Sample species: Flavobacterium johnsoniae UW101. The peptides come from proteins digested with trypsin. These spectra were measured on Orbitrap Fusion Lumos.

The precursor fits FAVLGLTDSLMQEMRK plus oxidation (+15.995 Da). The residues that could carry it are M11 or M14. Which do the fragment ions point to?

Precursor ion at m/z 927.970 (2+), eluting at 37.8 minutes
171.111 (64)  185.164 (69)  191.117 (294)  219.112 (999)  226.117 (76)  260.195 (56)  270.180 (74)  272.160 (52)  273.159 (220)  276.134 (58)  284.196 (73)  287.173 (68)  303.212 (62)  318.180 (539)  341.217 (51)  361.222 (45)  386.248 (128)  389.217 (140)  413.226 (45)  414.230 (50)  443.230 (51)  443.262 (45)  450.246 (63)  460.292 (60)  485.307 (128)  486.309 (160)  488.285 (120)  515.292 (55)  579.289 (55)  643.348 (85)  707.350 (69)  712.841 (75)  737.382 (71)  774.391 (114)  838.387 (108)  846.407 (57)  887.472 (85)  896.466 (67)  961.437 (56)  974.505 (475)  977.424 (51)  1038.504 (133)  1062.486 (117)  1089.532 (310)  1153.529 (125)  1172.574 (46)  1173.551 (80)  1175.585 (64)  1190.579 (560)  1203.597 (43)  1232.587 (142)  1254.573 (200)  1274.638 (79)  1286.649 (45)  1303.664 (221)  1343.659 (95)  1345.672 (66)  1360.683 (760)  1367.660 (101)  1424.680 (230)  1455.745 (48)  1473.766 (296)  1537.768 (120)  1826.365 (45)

With the modification at M14, the peptide reads FAVLGLTDSLMQEM(ox)RK. y3 at 450.246, y4 at 579.289 and y5 at 707.350 will fit M14 but will not fit M11.

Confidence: confident, 99%
Peaks accounted for: 191.117: a2; 219.112: b2; 270.180: int(VLG); 272.160: int(GLT); 284.196: int(AVL); 303.212: y2; 318.180: b3; 341.217: int(AVLG); 386.248: y3-CH4SO; 450.246: y3; 460.292: a5; 488.285: b5; 515.292: y4-CH4SO; 579.289: y4; 643.348: y5-CH4SO; 707.350: y5; 712.841: y12^2; 774.391: y6-CH4SO; 838.387: y6; 846.407: b15-NH3^2; 887.472: y7-CH4SO; 974.505: y8-CH4SO; 1038.504: y8; 1089.532: y9-CH4SO; 1153.529: y9; 1190.579: y10-CH4SO; 1254.573: y10; 1303.664: y11-CH4SO; 1360.683: y12-CH4SO; 1367.660: y11; 1424.680: y12; 1473.766: y13-CH4SO; 1537.768: y13